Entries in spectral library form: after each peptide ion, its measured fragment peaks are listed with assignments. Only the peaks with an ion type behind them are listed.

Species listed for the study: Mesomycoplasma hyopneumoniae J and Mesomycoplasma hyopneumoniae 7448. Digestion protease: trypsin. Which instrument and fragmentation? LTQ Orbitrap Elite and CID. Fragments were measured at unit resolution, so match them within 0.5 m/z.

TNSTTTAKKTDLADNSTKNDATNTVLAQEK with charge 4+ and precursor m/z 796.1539
475.27	30	y4
588.39	82	y5
687.46	44	y6
703.57	36	b20 3+
727.35	27	b21 3+
760.96	26	b22 3+
865.72	30	b25 3+
902.66	47	y8
925.36	45	y17 2+
960.73	45	y18 2+
989.83	100	y28 3+
1140.83	26	b22 2+
1198.07	25	b23 2+
Reliability: very strong